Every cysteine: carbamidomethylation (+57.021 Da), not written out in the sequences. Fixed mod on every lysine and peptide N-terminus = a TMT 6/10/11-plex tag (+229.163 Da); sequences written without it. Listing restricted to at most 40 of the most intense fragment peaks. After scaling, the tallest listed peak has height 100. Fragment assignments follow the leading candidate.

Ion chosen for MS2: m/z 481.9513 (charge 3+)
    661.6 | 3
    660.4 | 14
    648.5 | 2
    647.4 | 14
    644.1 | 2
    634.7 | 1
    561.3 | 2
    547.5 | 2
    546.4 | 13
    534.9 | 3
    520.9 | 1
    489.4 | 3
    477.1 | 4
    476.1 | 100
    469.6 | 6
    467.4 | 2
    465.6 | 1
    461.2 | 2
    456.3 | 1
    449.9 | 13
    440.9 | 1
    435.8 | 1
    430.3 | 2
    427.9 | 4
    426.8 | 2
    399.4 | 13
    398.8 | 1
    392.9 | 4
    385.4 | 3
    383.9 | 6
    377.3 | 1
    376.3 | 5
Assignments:
ion	m/z
y1+ +K	376.3
y2+ +L	489.4
y3+ +G	546.4
y4+ +T	647.4
y5++ +H	392.9
b3+ +AEM	561.3
b4+ +V	660.4
b5++ +H	399.4
b6++ +T	449.9
b8++ +GL	534.9
precursor-H2O+++	476.1
y1+ isotope	377.3
y3+ isotope	547.5
y4+ isotope	648.5
Top hit: AEMVHTGLK
Posterior probability: 0.99
PTMs: only the fixed ones; Monoisotopic mass: 1442.8321 Da; Error: -0.0 ppm; Cleavages seen: 6 of 8; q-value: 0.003; Protein match: Adenylyl cyclase-associated protein 1 (CAP1, Q01518); Location: 73-81; Species: Homo sapiens; Precursor neutral mass: 1442.832 Da; Order not shown by the fragments: A1-M3

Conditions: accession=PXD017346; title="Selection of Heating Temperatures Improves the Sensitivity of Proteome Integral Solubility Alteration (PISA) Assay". Derived from Homo sapiens. The sample: material: cell line lysate. Proteolytic enzyme: trypsin. Acquired on Orbitrap Fusion with CID. Fragment tolerance: 0.5 m/z.